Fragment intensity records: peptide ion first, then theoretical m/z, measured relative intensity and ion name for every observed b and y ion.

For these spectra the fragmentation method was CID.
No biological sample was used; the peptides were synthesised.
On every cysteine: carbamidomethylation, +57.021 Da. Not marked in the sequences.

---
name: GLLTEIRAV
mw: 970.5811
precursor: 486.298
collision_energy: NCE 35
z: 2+
peaks:
  - [171.113, 112, "b2"]
  - [189.123, 177, "y2"]
  - [284.197, 315, "b3"]
  - [294.179, 1, "y5++"]
  - [344.703, 28, "y6++"]
  - [345.224, 322, "y3"]
  - [385.245, 305, "b4"]
  - [392.240, 96, "b7++"]
  - [401.245, 854, "y7++"]
  - [427.758, 271, "b8++"]
  - [458.309, 1000, "y4"]
  - [514.287, 437, "b5"]
  - [587.351, 402, "y5"]
  - [627.371, 186, "b6"]
  - [688.399, 886, "y6"]
  - [783.472, 409, "b7"]
  - [801.483, 222, "y7"]
  - [854.509, 148, "b8"]
  - [914.567, 1, "y8"]

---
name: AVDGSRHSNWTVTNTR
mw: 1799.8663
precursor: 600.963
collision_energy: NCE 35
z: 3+
peaks:
  - [171.113, 5, "b2"]
  - [175.119, 6, "y1"]
  - [246.132, 4, "y4++"]
  - [276.167, 15, "y2"]
  - [286.140, 17, "b3"]
  - [293.651, 4, "b6++"]
  - [343.161, 10, "b4"]
  - [346.190, 7, "y6++"]
  - [362.180, 18, "b7++"]
  - [390.210, 31, "y3"]
  - [405.696, 30, "b8++"]
  - [430.193, 11, "b5"]
  - [439.230, 12, "y7++"]
  - [462.718, 175, "b9++"]
  - [491.257, 196, "y4"]
  - [496.251, 12, "y8++"]
  - [539.767, 43, "y9++"]
  - [555.757, 262, "b10++"]
  - [586.294, 65, "b6"]
  - [590.326, 227, "y5"]
  - [606.281, 13, "b11++"]
  - [608.297, 6, "y10++"]
  - [655.815, 35, "b12++"]
  - [686.347, 18, "y11++"]
  - [691.373, 262, "y6"]
  - [706.339, 28, "b13++"]
  - [723.353, 68, "b7"]
  - [729.863, 30, "y12++"]
  - [758.374, 257, "y13++"]
  - [763.361, 25, "b14++"]
  - [810.385, 15, "b8"]
  - [813.885, 8, "b15++"]
  - [815.888, 1000, "y14++"]
  - [865.422, 9, "y15++"]
  - [877.453, 77, "y7"]
  - [924.428, 29, "b9"]
  - [991.496, 26, "y8"]
  - [1078.528, 14, "y9"]
  - [1110.508, 4, "b10"]
  - [1211.555, 3, "b11"]
  - [1215.587, 2, "y10"]
  - [1411.671, 1, "b13"]

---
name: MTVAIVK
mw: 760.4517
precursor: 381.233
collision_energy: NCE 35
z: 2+
peaks:
  - [147.113, 25, "y1"]
  - [233.095, 362, "b2"]
  - [246.181, 32, "y2"]
  - [265.189, 11, "y5++"]
  - [315.713, 10, "y6++"]
  - [332.164, 14, "b3"]
  - [359.265, 29, "y3"]
  - [403.201, 14, "b4"]
  - [430.302, 152, "y4"]
  - [516.285, 19, "b5"]
  - [529.371, 1000, "y5"]
  - [615.353, 15, "b6"]
  - [630.419, 829, "y6"]

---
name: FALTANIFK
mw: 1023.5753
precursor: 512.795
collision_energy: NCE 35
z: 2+
peaks:
  - [147.113, 8, "y1"]
  - [219.113, 397, "b2"]
  - [261.158, 8, "y4++"]
  - [294.181, 75, "y2"]
  - [332.197, 142, "b3"]
  - [347.200, 8, "y6++"]
  - [403.742, 163, "y7++"]
  - [407.265, 19, "y3"]
  - [433.245, 105, "b4"]
  - [439.261, 22, "y8++"]
  - [504.282, 372, "b5"]
  - [521.308, 94, "y4"]
  - [592.345, 291, "y5"]
  - [618.325, 13, "b6"]
  - [693.393, 555, "y6"]
  - [731.409, 50, "b7"]
  - [806.477, 1000, "y7"]
  - [877.514, 76, "y8"]
  - [878.477, 59, "b8"]

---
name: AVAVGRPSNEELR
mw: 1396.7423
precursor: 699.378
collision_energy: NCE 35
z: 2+
peaks:
  - [242.150, 71, "b3"]
  - [288.203, 493, "y2"]
  - [326.200, 5, "b7++"]
  - [341.218, 31, "b4"]
  - [374.185, 2, "y6++"]
  - [398.240, 9, "b5"]
  - [417.246, 128, "y3"]
  - [422.712, 35, "y7++"]
  - [491.259, 13, "b10++"]
  - [500.762, 11, "y8++"]
  - [529.273, 33, "y9++"]
  - [546.288, 26, "y4"]
  - [554.341, 231, "b6"]
  - [555.781, 44, "b11++"]
  - [578.807, 35, "y10++"]
  - [612.323, 17, "b12++"]
  - [614.326, 180, "y11++"]
  - [651.394, 22, "b7"]
  - [660.331, 35, "y5"]
  - [738.426, 17, "b8"]
  - [747.363, 26, "y6"]
  - [844.416, 699, "y7"]
  - [852.469, 48, "b9"]
  - [981.511, 253, "b10"]
  - [1000.517, 6, "y8"]
  - [1057.538, 14, "y9"]
  - [1110.554, 1000, "b11"]
  - [1156.607, 7, "y10"]
  - [1223.638, 192, "b12"]
  - [1227.644, 6, "y11"]

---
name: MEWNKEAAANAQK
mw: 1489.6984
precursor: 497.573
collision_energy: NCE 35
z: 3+
peaks:
  - [147.113, 11, "y1"]
  - [230.629, 15, "y4++"]
  - [261.090, 164, "b2"]
  - [266.148, 33, "y5++"]
  - [275.171, 25, "y2"]
  - [301.666, 32, "y6++"]
  - [337.185, 18, "y7++"]
  - [345.157, 11, "b5++"]
  - [346.208, 47, "y3"]
  - [401.706, 37, "y8++"]
  - [409.679, 100, "b6++"]
  - [445.197, 149, "b7++"]
  - [447.170, 45, "b3"]
  - [460.251, 211, "y4"]
  - [465.754, 83, "y9++"]
  - [480.716, 278, "b8++"]
  - [516.234, 75, "b9++"]
  - [522.775, 45, "y10++"]
  - [531.289, 184, "y5"]
  - [561.213, 27, "b4"]
  - [573.256, 55, "b10++"]
  - [602.326, 149, "y6"]
  - [608.774, 42, "b11++"]
  - [615.815, 1000, "y11++"]
  - [672.804, 95, "b12++"]
  - [673.363, 122, "y7"]
  - [680.336, 339, "y12++"]
  - [689.308, 33, "b5"]
  - [802.405, 14, "y8"]
  - [818.350, 29, "b6"]
  - [889.387, 47, "b7"]
  - [930.500, 1, "y9"]
  - [960.424, 20, "b8"]
  - [1031.462, 7, "b9"]
  - [1044.543, 1, "y10"]

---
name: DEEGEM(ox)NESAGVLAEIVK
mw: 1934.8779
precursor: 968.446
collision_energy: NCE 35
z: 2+
peaks:
  - [359.265, 107, "y3"]
  - [374.119, 24, "b3"]
  - [431.141, 19, "b4"]
  - [450.282, 9, "y9++"]
  - [488.308, 155, "y4"]
  - [493.798, 2, "y10++"]
  - [558.319, 3, "y11++"]
  - [559.345, 304, "y5"]
  - [560.183, 85, "b5"]
  - [615.340, 14, "y12++"]
  - [672.429, 1000, "y6"]
  - [707.219, 63, "b6"]
  - [753.379, 43, "y14++"]
  - [771.497, 85, "y7"]
  - [781.890, 188, "y15++"]
  - [821.262, 107, "b7"]
  - [828.519, 620, "y8"]
  - [846.411, 479, "y16++"]
  - [899.556, 271, "y9"]
  - [910.933, 12, "y17++"]
  - [950.304, 552, "b8"]
  - [986.588, 628, "y10"]
  - [1037.336, 71, "b9"]
  - [1108.374, 142, "b10"]
  - [1115.631, 209, "y11"]
  - [1165.395, 53, "b11"]
  - [1229.674, 349, "y12"]
  - [1264.463, 395, "b12"]
  - [1376.709, 232, "y13"]
  - [1377.547, 213, "b13"]
  - [1448.585, 154, "b14"]
  - [1505.752, 28, "y14"]
  - [1562.773, 86, "y15"]
  - [1577.627, 124, "b15"]
  - [1690.711, 120, "b16"]
  - [1691.816, 56, "y16"]
  - [1789.780, 108, "b17"]
  - [1820.858, 3, "y17"]

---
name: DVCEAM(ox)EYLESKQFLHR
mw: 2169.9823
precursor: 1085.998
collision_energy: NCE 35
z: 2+
peaks:
  - [312.178, 34, "y2"]
  - [375.133, 17, "b3"]
  - [425.262, 125, "y3"]
  - [504.176, 37, "b4"]
  - [572.330, 280, "y4"]
  - [575.213, 79, "b5"]
  - [579.325, 11, "y9++"]
  - [660.857, 41, "y10++"]
  - [700.389, 442, "y5"]
  - [722.248, 39, "b6"]
  - [725.378, 21, "y11++"]
  - [736.308, 29, "b12++"]
  - [798.896, 88, "y12++"]
  - [800.337, 30, "b13++"]
  - [828.484, 241, "y6"]
  - [834.414, 260, "y13++"]
  - [851.291, 90, "b7"]
  - [898.935, 115, "y14++"]
  - [915.516, 826, "y7"]
  - [930.413, 18, "b15++"]
  - [978.951, 203, "y15++"]
  - [1014.354, 171, "b8"]
  - [1028.485, 1000, "y16++"]
  - [1044.558, 780, "y8"]
  - [1127.438, 100, "b9"]
  - [1157.643, 438, "y9"]
  - [1256.481, 126, "b10"]
  - [1320.706, 445, "y10"]
  - [1343.513, 53, "b11"]
  - [1449.749, 226, "y11"]
  - [1471.608, 25, "b12"]
  - [1596.784, 73, "y12"]
  - [1599.667, 75, "b13"]
  - [1667.821, 48, "y13"]
  - [1746.735, 38, "b14"]
  - [1796.864, 44, "y14"]
  - [1859.819, 50, "b15"]
  - [1956.894, 5, "y15"]
  - [1996.878, 146, "b16"]